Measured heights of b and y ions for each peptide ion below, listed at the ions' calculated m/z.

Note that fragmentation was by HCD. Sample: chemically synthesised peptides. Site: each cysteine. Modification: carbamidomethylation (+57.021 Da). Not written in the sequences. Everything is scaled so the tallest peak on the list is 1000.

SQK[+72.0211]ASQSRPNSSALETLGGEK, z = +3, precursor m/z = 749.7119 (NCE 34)
147.113 ... 160 = y1
216.098 ... 509 = b2
276.155 ... 41 = y2
333.177 ... 126 = y3
390.198 ... 438 = y4
416.214 ... 508 = b3
487.251 ... 74 = b4
503.282 ... 164 = y5
604.330 ... 173 = y6
729.881 ... 74 = y14++
733.373 ... 127 = y7
773.397 ... 144 = y15++
837.426 ... 110 = y16++
846.457 ... 116 = y8
872.927 ... 84 = b16++
880.942 ... 566 = y17++
916.461 ... 1000 = y18++
945.475 ... 29 = b8
1004.526 ... 34 = y10
1016.519 ... 784 = y19++
1302.654 ... 136 = y13
1643.798 ... 58 = b15

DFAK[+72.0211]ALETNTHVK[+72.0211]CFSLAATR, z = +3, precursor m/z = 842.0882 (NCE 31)
175.119 ... 358 = y1
263.103 ... 1000 = b2
303.150 ... 20 = b5++
334.140 ... 230 = b3
347.204 ... 138 = y3
418.241 ... 227 = y4
531.325 ... 119 = y5
605.293 ... 177 = b5
618.357 ... 187 = y6
650.812 ... 17 = b11++
718.377 ... 117 = b6
731.877 ... 52 = y12++
765.425 ... 56 = y7
847.420 ... 87 = b7
953.954 ... 277 = b15++
1096.062 ... 34 = y18++
1125.049 ... 302 = b19++
1163.558 ... 64 = b10
1399.685 ... 20 = b12
1462.747 ... 16 = y12

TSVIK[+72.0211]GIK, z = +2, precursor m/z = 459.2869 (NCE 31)
147.113 ... 394 = y1
189.087 ... 612 = b2
260.197 ... 67 = y2
288.155 ... 196 = b3
315.713 ... 46 = y5++
317.218 ... 349 = y3
365.247 ... 90 = y6++
517.334 ... 570 = y4
630.419 ... 881 = y5
729.487 ... 1000 = y6
816.519 ... 372 = y7

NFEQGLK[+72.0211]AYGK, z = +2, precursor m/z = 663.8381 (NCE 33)
147.113 ... 486 = y1
204.134 ... 538 = y2
262.119 ... 673 = b2
367.198 ... 549 = y3
391.161 ... 415 = b3
438.235 ... 844 = y4
519.220 ... 54 = b4
533.282 ... 46 = y9++
590.785 ... 61 = b10++
638.351 ... 513 = y5
751.435 ... 157 = y6
808.456 ... 1000 = y7
936.515 ... 434 = y8
1065.557 ... 819 = y9
1123.542 ... 62 = b9

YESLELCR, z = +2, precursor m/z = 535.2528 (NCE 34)
175.119 ... 96 = y1
293.113 ... 192 = b2
335.150 ... 54 = y2
380.145 ... 47 = b3
448.234 ... 159 = y3
577.276 ... 245 = y4
690.360 ... 141 = y5
777.392 ... 1000 = y6
906.435 ... 227 = y7

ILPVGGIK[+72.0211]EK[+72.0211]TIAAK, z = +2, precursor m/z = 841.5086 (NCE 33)
147.113 ... 127 = y1
218.150 ... 149 = y2
227.175 ... 182 = b2
289.187 ... 197 = y3
324.228 ... 87 = b3
402.271 ... 73 = y4
503.319 ... 141 = y5
516.800 ... 58 = y8++
537.340 ... 33 = b6
573.342 ... 19 = y9++
630.364 ... 63 = y11++
679.898 ... 59 = y12++
703.435 ... 162 = y6
728.424 ... 755 = y13++
784.967 ... 28 = y14++
832.477 ... 210 = y7
1032.594 ... 421 = y8
1145.678 ... 53 = y9
1202.699 ... 204 = y10
1259.721 ... 1000 = y11
1358.789 ... 135 = y12
1455.842 ... 252 = y13

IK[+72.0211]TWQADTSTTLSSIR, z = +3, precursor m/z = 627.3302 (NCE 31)
175.119 ... 589 = y1
288.203 ... 153 = y2
314.207 ... 704 = b2
365.200 ... 390 = b5++
375.235 ... 251 = y3
389.227 ... 48 = y7++
400.719 ... 124 = b6++
415.255 ... 476 = b3
458.232 ... 77 = b7++
462.267 ... 1000 = y4
483.267 ... 31 = y9++
508.756 ... 171 = b8++
552.272 ... 7 = b9++
575.351 ... 687 = y5
601.334 ... 240 = b4
640.328 ... 7 = y12++
676.399 ... 881 = y6
729.393 ... 257 = b5
753.378 ... 5 = b13++
777.446 ... 550 = y7
800.430 ... 103 = b6
853.436 ... 12 = b15++
864.479 ... 465 = y8
915.457 ... 77 = b7
965.526 ... 251 = y9
1016.505 ... 26 = b8
1080.553 ... 175 = y10
1151.590 ... 75 = y11
1305.632 ... 2 = b11

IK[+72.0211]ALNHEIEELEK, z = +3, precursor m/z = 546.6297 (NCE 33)
147.113 ... 615 = y1
276.155 ... 339 = y2
314.207 ... 445 = b2
375.219 ... 240 = b6++
385.245 ... 382 = b3
389.239 ... 268 = y3
439.740 ... 310 = b7++
496.282 ... 69 = b8++
498.329 ... 69 = b4
513.759 ... 341 = y8++
518.282 ... 189 = y4
560.803 ... 108 = b9++
570.780 ... 262 = y9++
612.372 ... 150 = b5
625.325 ... 97 = b10++
627.322 ... 205 = y10++
647.325 ... 293 = y5
662.841 ... 1000 = y11++
749.430 ... 42 = b6
760.409 ... 614 = y6
762.899 ... 897 = y12++
878.473 ... 177 = b7
889.451 ... 465 = y7
991.557 ... 34 = b8
1026.510 ... 226 = y8
1120.600 ... 54 = b9
1140.553 ... 185 = y9
1249.642 ... 234 = b10
1253.637 ... 89 = y10

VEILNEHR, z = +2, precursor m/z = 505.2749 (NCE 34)
175.119 ... 228 = y1
229.118 ... 916 = b2
278.135 ... 23 = y4++
312.178 ... 319 = y2
334.677 ... 98 = y5++
342.202 ... 141 = b3
391.219 ... 137 = y6++
441.220 ... 112 = y3
455.286 ... 6 = b4
455.741 ... 48 = y7++
555.263 ... 684 = y4
668.347 ... 974 = y5
698.372 ... 15 = b6
781.432 ... 1000 = y6
910.474 ... 349 = y7

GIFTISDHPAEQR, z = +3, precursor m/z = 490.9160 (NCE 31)
171.113 ... 404 = b2
175.119 ... 177 = y1
300.659 ... 137 = y5++
303.178 ... 276 = y2
318.181 ... 59 = b3
369.188 ... 281 = y6++
419.229 ... 40 = b4
426.702 ... 21 = y7++
432.220 ... 65 = y3
436.219 ... 19 = b8++
470.218 ... 360 = y8++
503.257 ... 126 = y4
526.760 ... 504 = y9++
577.283 ... 557 = y10++
600.310 ... 1000 = y5
619.345 ... 8 = b6
650.818 ... 550 = y11++
734.372 ... 7 = b7
737.369 ... 347 = y6
852.396 ... 102 = y7
871.431 ... 9 = b8
939.428 ... 335 = y8
968.484 ... 3 = b9
1052.512 ... 93 = y9

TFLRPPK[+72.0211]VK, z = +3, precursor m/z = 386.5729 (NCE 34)
147.113 ... 889 = y1
246.181 ... 254 = y2
249.123 ... 218 = b2
320.705 ... 190 = y5++
398.756 ... 225 = y6++
446.297 ... 126 = y3
455.298 ... 1000 = y7++
528.832 ... 307 = y8++
543.350 ... 237 = y4
640.403 ... 773 = y5
796.504 ... 108 = y6

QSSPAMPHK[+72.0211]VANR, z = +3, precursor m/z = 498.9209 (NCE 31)
175.119 ... 629 = y1
216.098 ... 85 = b2
289.162 ... 9 = y2
303.130 ... 21 = b3
330.195 ... 161 = y5++
360.199 ... 204 = y3
398.725 ... 222 = y6++
418.690 ... 41 = b8++
447.251 ... 1000 = y7++
459.267 ... 307 = y4
512.771 ... 125 = y8++
548.290 ... 91 = y9++
596.816 ... 355 = y10++
640.332 ... 174 = y11++
659.383 ... 138 = y5
683.848 ... 84 = y12++
699.313 ... 17 = b7
796.442 ... 153 = y6
893.495 ... 123 = y7
1024.536 ... 13 = y8
1192.625 ... 16 = y10

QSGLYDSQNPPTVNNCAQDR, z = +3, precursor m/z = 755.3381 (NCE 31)
175.119 ... 254 = y1
216.098 ... 100 = b2
273.119 ... 30 = b3
290.146 ... 36 = y2
386.203 ... 126 = b4
418.204 ... 63 = y3
488.717 ... 33 = y8++
489.242 ... 96 = y4
549.267 ... 56 = b5
587.767 ... 39 = y10++
636.294 ... 1000 = y11++
649.272 ... 90 = y5
664.294 ... 55 = b6
751.326 ... 23 = b7
763.315 ... 75 = y6
877.358 ... 230 = y7
879.384 ... 82 = b8
939.905 ... 22 = y16++
976.427 ... 183 = y8
993.427 ... 120 = b9
1077.474 ... 116 = y9
1090.480 ... 3 = b10
1174.527 ... 311 = y10
1271.580 ... 277 = y11
1288.580 ... 5 = b12
1385.623 ... 12 = y12
1387.649 ... 3 = b13